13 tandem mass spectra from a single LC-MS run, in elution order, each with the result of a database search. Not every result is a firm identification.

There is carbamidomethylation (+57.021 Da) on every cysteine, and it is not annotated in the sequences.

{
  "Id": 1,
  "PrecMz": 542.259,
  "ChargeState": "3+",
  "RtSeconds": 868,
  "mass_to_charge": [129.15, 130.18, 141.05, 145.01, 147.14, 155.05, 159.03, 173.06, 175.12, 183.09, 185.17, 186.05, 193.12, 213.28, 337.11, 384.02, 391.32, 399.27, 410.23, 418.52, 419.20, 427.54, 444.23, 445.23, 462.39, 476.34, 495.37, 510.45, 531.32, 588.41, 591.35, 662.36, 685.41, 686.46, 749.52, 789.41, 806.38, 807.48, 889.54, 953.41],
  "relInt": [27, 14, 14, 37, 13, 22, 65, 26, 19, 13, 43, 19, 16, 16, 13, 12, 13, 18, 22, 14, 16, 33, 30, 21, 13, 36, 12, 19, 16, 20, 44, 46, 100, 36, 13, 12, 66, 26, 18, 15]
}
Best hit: ATANSQVM(+15.99)GSAN(+0.98)STLR
P(correct): 99%
Other candidates: none found
Modified residues: oxidation on M8 and deamidation on N12
Fragment ions:
y1: 175.12
y4: 476.34
y5: 591.35
y6: 662.36
y7: 749.52
y8: 806.38
y9: 953.41
b2: 173.06
b8++: 410.23
y8-NH3: 789.41
b2-H2O: 155.05
a2: 145.01
y8 M+1: 807.48

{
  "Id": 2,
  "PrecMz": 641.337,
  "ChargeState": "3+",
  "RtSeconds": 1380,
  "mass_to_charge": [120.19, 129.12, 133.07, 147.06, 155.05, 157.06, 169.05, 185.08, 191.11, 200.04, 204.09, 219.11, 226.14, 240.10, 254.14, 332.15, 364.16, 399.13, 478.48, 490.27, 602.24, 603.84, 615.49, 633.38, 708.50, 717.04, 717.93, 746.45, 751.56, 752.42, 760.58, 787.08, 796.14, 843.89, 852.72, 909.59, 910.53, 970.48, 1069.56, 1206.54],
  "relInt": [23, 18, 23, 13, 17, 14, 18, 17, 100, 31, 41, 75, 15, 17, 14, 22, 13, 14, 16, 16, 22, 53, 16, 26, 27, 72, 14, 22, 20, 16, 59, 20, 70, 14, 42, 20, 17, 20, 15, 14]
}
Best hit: AFLASPEHVNRPINGN(+0.98)GK
P(correct): 80%
Other candidates: AFLASPEHVNRPIN(+0.98)GNGK (confidence 15%)
The doubt is over which residue is modified.
Fragment ions for the first candidate:
y1: 147.06
y2: 204.09
y9: 970.48
y10: 1069.56
y11: 1206.54
y11++: 603.84
y14++: 760.58
y15++: 796.14
y16++: 852.72
b2: 219.11
b3: 332.15
y1-H2O: 129.12
y14-H2O++: 751.56
y15-H2O++: 787.08
a2: 191.11
y13+++ or b13+++: 478.48
y5 or b5: 490.27
y13++ or b13++: 717.04
Imm-F: 120.19

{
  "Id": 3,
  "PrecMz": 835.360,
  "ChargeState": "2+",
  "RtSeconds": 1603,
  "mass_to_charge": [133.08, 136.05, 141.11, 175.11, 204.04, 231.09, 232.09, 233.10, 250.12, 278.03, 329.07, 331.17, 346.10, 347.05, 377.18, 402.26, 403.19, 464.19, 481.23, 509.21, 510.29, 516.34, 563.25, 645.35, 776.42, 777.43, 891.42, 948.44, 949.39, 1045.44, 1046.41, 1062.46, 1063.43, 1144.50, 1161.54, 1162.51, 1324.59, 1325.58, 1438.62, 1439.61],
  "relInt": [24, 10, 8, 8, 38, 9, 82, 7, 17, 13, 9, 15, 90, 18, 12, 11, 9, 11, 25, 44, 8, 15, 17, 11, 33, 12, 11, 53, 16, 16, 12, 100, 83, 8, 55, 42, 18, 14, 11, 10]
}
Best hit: CANYVNGN(+0.98)MENAVGR
P(correct): 95%
Other candidates: none found
Modified residues: deamidation on N8
Fragment ions:
y1: 175.11
y3: 331.17
y4: 402.26
y5: 516.34
y6: 645.35
y7: 776.42
y8: 891.42
y9: 948.44
y10: 1062.46
y11: 1161.54
y12: 1324.59
b3: 346.10
b4: 509.21
y10-NH3: 1045.44
y11-NH3: 1144.50
b3-NH3: 329.07
a1: 133.08
a2: 204.04
a4: 481.23
b2 or y2: 232.09
y13 or b13: 1438.62
Imm-Y: 136.05
b4 M+1: 510.29
y7 M+1: 777.43
y9 M+1: 949.39
y10-NH3 M+1: 1046.41
y10 M+1: 1063.43
y11 M+1: 1162.51
y12 M+1: 1325.58

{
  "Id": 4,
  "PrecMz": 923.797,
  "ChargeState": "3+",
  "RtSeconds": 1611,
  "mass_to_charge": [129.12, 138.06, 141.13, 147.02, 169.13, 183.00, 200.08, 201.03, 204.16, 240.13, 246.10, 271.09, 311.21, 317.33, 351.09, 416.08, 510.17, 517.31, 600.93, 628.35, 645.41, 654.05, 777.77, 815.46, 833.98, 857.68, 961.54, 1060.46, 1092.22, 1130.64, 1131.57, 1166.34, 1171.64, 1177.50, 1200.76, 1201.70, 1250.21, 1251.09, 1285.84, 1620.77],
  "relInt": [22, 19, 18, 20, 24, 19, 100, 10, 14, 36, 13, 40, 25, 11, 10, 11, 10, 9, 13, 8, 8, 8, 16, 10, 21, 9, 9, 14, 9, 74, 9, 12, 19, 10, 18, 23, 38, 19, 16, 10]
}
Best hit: AQAPAAPADEVKPAETPAANSDQTVAVK with a sodium ion in place of a proton (+21.982 Da); the site is not settled
P(correct): 90%
Other candidates: none found
Fragment ions:
y1: 147.02
y2: 246.10
y3: 317.33
y4: 416.08
y5: 517.31
y6: 645.41
y9: 961.54
y12: 1200.76
y12++: 600.93
y22++: 1130.64
y23++: 1166.34
y23+++: 777.77
y24++: 1201.70
y25++: 1250.21
y26++: 1285.84
y26+++: 857.68
b2: 200.08
b3: 271.09
b6: 510.17
b9: 815.46
b12: 1171.64
b24++: 1177.50
y1-H2O: 129.12
y6-NH3: 628.35
b2-NH3: 183.00
b4-NH3: 351.09
b17++ or y25+++: 833.98

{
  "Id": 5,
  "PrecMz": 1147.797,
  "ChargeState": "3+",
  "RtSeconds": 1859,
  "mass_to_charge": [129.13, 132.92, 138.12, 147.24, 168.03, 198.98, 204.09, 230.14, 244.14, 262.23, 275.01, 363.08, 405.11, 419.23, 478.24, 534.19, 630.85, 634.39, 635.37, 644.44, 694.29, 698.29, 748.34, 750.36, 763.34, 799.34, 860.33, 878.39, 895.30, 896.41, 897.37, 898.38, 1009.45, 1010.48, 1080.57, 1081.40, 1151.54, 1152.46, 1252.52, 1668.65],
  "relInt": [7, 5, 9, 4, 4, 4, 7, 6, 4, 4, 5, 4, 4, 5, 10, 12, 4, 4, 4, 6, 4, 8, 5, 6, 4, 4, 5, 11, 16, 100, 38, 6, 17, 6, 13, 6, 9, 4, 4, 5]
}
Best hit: TKDCEECTCGQNAISCCN(+0.98)TAAIPTGYDTN(+0.98)K
P(correct): 40%
Other candidates: TKDCEECTCGQN(+0.98)AISCCNTAAIPTGYDTN(+0.98)K (confidence 35%); TKDCEECTCGQ(+0.98)NAISCCNTAAIPTGYDTN(+0.98)K (confidence 5%); other (confidence 20%)
The doubt is over which residue is modified.
Fragment ions for the first candidate:
y1: 147.24
y2: 262.23
y3: 363.08
y4: 478.24
y6: 698.29
y7: 799.34
y8: 896.41
y9: 1009.45
y10: 1080.57
y11: 1151.54
y12: 1252.52
b2: 230.14
b5: 634.39
b6: 763.34
y1-H2O: 129.13
y2-H2O: 244.14
a7: 895.30
y8 M+1: 897.37
y9 M+1: 1010.48
y10 M+1: 1081.40
y11 M+1: 1152.46

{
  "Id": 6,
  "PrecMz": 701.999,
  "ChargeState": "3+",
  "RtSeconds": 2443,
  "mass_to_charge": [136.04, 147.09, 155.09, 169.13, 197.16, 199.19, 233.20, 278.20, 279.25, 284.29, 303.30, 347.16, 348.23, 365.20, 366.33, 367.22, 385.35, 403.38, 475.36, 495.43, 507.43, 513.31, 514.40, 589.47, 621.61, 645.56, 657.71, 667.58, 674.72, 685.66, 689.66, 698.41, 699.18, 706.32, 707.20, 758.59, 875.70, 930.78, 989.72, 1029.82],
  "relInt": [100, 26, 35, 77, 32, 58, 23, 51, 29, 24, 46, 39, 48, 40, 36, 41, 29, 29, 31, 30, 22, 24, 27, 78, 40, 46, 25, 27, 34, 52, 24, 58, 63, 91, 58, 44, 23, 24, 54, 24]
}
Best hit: YN(+0.98)SM(+15.99)PVPGPN(+0.98)GTILMETHK
P(correct): 80%
Other candidates: other (confidence 20%)
Fragment ions:
y1: 147.09
y2: 284.29
y3: 385.35
y4: 514.40
y5: 645.56
y6: 758.59
y9: 1029.82
y11++: 621.61
y13++: 698.41
b4: 513.31
y13-H2O++: 689.66
b3-H2O: 348.23
b4-H2O: 495.43
Imm-Y: 136.04

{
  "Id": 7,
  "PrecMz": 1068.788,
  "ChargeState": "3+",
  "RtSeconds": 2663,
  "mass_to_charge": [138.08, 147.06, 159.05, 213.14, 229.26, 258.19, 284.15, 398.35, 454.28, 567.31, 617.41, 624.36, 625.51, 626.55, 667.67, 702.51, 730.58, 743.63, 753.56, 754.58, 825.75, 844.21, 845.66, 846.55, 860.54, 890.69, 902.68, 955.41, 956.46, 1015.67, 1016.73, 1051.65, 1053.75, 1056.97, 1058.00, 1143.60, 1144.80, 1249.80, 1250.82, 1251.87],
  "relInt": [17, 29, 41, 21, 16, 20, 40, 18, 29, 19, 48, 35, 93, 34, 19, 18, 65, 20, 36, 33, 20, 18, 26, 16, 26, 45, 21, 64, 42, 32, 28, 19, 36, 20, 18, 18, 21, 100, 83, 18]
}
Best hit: GFCHDLN(+0.98)GIQGGNNPDAWPVYHEGCMEK picked at isotope +1
P(correct): 80%
Other candidates: other (confidence 20%)
Fragment ions:
y4: 567.31
y5: 624.36
y6: 753.56
y7: 890.69
y8: 1053.75
y10: 1249.80
y10++: 625.51
y22+++: 825.75
b5: 617.41
b6: 730.58
b7: 845.66
b8: 902.68
b9: 1015.67
b10: 1143.60
b14++: 743.63
a6: 702.51
Imm-W: 159.05
b7 M+1: 846.55
y10 M+1: 1250.82

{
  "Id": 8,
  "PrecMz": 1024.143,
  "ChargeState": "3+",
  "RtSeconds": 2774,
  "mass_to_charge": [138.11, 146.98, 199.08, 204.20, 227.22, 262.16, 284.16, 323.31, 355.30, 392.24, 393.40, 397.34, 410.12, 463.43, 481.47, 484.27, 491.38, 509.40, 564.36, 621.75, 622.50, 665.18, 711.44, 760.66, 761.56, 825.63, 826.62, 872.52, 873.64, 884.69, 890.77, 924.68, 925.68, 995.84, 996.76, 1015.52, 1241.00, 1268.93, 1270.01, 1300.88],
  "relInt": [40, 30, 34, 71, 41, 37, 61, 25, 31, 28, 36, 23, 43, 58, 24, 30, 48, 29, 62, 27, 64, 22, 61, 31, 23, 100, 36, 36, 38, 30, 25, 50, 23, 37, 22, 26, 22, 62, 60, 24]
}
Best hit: EPNSVLLHPNGGAPEGAEGTM(+15.99)AVNFGNMDK picked at isotope +1
P(correct): 85%
Other candidates: other (confidence 15%)
Modified residues: oxidation on M21
Fragment ions:
y1: 146.98
y2: 262.16
y3: 393.40
y5: 564.36
y6: 711.44
y7: 825.63
y8: 924.68
y9: 995.84
y12: 1300.88
b2: 227.22
b8: 890.77
b3-H2O: 323.31
b5-H2O: 509.40
b8-H2O: 872.52
b8-NH3: 873.64
a2: 199.08
y11++ or b6-H2O: 622.50
y7 M+1: 826.62
y8 M+1: 925.68
y9 M+1: 996.76

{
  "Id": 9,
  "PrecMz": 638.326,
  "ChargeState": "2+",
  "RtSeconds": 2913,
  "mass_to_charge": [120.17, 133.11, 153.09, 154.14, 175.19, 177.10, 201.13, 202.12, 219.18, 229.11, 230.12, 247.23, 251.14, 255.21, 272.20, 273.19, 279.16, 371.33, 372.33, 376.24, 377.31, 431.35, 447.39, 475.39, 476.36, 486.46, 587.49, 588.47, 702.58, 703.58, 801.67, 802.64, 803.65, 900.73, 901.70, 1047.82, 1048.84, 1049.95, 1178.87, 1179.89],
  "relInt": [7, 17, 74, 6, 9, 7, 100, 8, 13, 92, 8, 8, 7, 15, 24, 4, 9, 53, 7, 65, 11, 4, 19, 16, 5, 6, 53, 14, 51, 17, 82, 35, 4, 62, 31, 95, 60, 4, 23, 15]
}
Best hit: PMFVVN(+0.98)TN(+0.98)VPR
P(correct): 98%
Other candidates: none found
Modified residues: deamidation on N6 and deamidation on N8
Fragment ions:
y1: 175.19
y2: 272.20
y3: 371.33
y4: 486.46
y5: 587.49
y6: 702.58
y7: 801.67
y8: 900.73
y9: 1047.82
y10: 1178.87
b2: 229.11
b3: 376.24
b4: 475.39
y2-NH3: 255.21
a2: 201.13
a4: 447.39
Imm-F: 120.17
y3 M+1: 372.33
b3 M+1: 377.31
b4 M+1: 476.36
y5 M+1: 588.47
y6 M+1: 703.58
y7 M+1: 802.64
y8 M+1: 901.70
y9 M+1: 1048.84
y10 M+1: 1179.89

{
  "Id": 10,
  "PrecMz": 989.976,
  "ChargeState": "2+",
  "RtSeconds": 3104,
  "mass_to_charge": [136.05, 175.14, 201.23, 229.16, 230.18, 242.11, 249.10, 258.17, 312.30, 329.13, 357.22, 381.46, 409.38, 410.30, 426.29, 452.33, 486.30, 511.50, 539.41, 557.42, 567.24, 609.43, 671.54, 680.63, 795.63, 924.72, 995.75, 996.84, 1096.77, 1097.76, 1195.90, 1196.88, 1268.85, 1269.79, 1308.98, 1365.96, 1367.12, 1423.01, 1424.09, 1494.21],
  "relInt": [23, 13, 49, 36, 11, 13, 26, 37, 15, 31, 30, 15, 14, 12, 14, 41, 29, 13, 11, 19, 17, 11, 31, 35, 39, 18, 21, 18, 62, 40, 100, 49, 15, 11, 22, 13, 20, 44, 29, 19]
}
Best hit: DIQEAGGIVTAEDLN(+0.98)NYR
P(correct): 95%
Other candidates: none found
Modified residues: deamidation on N15
Fragment ions:
y1: 175.14
y3: 452.33
y4: 567.24
y5: 680.63
y6: 795.63
y7: 924.72
y8: 995.75
y9: 1096.77
y10: 1195.90
y11: 1308.98
y12: 1365.96
y13: 1423.01
y14: 1494.21
b2: 229.16
b3: 357.22
b4: 486.30
b5: 557.42
b7: 671.54
b5-H2O: 539.41
a2: 201.23
Imm-Y: 136.05
y9 M+1: 1097.76
y10 M+1: 1196.88
y13 M+1: 1424.09

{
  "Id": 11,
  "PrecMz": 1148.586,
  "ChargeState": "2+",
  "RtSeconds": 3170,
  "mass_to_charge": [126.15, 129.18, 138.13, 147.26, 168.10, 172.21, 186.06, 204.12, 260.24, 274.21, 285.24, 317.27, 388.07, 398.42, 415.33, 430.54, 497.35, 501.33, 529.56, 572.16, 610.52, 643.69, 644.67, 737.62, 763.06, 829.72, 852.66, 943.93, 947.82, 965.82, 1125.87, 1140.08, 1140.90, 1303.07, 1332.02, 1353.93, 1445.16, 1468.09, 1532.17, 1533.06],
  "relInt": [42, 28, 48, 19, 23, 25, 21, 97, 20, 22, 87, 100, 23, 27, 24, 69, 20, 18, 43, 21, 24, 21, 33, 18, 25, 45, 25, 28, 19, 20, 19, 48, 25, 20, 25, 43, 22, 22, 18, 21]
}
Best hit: NGLLTEHSICEVNGQN(+0.98)VIGLK
P(correct): 85%
Other candidates: NGLLTEHSICEVN(+0.98)GQNVIGLK (confidence 5%); NGLLTEHSICEVNGQ(+0.98)NVIGLK (confidence 5%)
The doubt is over which residue is modified.
Modified residues: deamidation on N16
Fragment ions for the first candidate:
y1: 147.26
y2: 260.24
y3: 317.27
y4: 430.54
y5: 529.56
y6: 644.67
y8: 829.72
y9: 943.93
y12: 1332.02
y13: 1445.16
y14: 1532.17
b2: 172.21
b3: 285.24
b4: 398.42
b8: 852.66
b9: 965.82
b10: 1125.87
b12: 1353.93
b13: 1468.09
b14++: 763.06
y1-H2O: 129.18
b6-H2O: 610.52
b9-H2O: 947.82
a7: 737.62
p-H2O++: 1140.08
y14 M+1: 1533.06

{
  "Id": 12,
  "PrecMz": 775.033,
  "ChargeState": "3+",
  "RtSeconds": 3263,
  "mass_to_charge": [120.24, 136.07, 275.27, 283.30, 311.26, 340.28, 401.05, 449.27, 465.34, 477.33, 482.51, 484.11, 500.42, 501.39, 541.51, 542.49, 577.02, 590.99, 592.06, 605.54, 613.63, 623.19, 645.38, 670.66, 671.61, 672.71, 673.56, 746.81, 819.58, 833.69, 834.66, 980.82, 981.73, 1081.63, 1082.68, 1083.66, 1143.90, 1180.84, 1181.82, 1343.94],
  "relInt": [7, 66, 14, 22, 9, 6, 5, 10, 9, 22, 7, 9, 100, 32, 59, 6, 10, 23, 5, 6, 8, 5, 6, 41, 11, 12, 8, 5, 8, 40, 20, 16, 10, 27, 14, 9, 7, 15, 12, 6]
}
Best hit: DSHHPASSFN(+0.98)VYFYGIPQGAK
P(correct): 90%
Other candidates: none found
Modified residues: deamidation on N10
Fragment ions:
y3: 275.27
y5: 500.42
y6: 613.63
y7: 670.66
y8: 833.69
y9: 980.82
y10: 1143.90
b3: 340.28
b4: 477.33
b6: 645.38
b8: 819.58
b9++: 484.11
b10: 1081.63
b10++: 541.51
b11: 1180.84
b11++: 590.99
b12: 1343.94
b12++: 672.71
y5-H2O: 482.51
Imm-F: 120.24
Imm-Y: 136.07
y5 M+1: 501.39
y7 M+1: 671.61
y8 M+1: 834.66
y9 M+1: 981.73
b10 M+1: 1082.68
b11 M+1: 1181.82

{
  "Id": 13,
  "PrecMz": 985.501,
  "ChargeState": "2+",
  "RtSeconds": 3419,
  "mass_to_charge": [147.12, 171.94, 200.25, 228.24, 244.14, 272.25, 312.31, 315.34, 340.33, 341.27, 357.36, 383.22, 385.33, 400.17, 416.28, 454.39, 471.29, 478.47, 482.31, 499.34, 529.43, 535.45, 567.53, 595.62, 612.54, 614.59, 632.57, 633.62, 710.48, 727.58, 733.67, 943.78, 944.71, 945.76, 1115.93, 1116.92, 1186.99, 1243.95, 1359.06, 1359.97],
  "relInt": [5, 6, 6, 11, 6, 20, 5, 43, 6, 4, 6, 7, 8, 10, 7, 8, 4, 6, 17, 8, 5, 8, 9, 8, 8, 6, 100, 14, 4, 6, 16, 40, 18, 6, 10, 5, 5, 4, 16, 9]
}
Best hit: GN(+0.98)VLNLN(+0.98)GAGDPLTPGYPAK
P(correct): 90%
Other candidates: none found
Modified residues: deamidation on N2 and deamidation on N7
Fragment ions:
y1: 147.12
y3: 315.34
y4: 478.47
y5: 535.45
y6: 632.57
y7: 733.67
y9: 943.78
y11: 1115.93
y12: 1186.99
y13: 1243.95
y14: 1359.06
b3: 272.25
b4: 385.33
b5: 499.34
b6: 612.54
b7: 727.58
y2-H2O: 200.25
y6-H2O: 614.59
b5-NH3: 482.31
b6-NH3: 595.62
b7-NH3: 710.48
a3: 244.14
a4: 357.36
a5: 471.29
y6 M+1: 633.62
y9 M+1: 944.71
y11 M+1: 1116.92
y14 M+1: 1359.97

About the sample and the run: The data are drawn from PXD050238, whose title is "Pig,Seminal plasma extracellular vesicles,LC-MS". Sample species: Sus scrofa domesticus. Recorded for this sample: strain: Yorkshire; material: seminal plasma extracellular vesicles; extract: ultracentrifugation-isolated vesicles, urea lysis, FASP trypsin digest. Proteolytic enzyme: trypsin. The fragmentation method was HCD, and the measurements were made on Orbitrap Fusion. Expect fragment mass errors of up to 0.5 m/z.